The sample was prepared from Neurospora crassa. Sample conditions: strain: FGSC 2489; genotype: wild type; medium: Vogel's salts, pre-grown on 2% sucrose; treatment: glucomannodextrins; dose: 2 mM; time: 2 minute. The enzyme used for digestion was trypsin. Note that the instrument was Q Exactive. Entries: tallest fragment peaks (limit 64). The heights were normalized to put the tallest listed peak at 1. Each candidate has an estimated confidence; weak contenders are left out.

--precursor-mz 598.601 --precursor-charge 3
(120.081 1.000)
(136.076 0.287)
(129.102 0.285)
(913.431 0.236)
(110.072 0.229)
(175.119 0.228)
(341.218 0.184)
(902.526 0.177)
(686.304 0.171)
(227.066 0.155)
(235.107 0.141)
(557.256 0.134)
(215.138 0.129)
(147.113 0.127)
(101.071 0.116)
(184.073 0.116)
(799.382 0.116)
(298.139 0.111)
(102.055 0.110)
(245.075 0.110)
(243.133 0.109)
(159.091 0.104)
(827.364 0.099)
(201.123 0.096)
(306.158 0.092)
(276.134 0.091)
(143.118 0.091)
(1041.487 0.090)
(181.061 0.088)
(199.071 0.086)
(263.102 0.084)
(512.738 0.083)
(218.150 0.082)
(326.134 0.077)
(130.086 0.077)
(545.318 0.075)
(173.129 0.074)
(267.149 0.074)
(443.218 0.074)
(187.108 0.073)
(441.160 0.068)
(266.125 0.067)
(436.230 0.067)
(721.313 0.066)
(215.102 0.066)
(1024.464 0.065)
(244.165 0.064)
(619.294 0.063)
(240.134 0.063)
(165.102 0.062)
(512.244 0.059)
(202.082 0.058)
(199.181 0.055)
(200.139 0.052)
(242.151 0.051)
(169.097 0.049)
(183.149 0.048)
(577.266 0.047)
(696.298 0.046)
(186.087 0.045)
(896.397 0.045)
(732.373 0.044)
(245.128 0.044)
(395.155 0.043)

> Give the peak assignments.
175.119: y1 +R, 306.158: y2 +M, 443.218: y3 +H, 557.256: y4 +N, 686.304: y5 +E, 799.382: y6 +L, 913.431: y7 +N, 1041.487: y8 +Q, 245.075: b2 +ED, 896.397: y7-NH3, 1024.464: y8-NH3, 512.244: y8-H2O²⁺, 512.738: y8-NH3²⁺, 227.066: b2-H2O, 326.134: b3-H2O, 441.160: b4-H2O, 102.055: a1, 187.108: internal DV-CO, 215.102: internal DV, 215.138: internal LE-CO, 235.107: internal DF-CO, 243.133: internal LE, 263.102: internal DF, 276.134: internal FQ, 101.071: imm. Q, 110.072: imm. H, 120.081: imm. F

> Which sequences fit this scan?
EDVDFFQNLENHMR (0.99)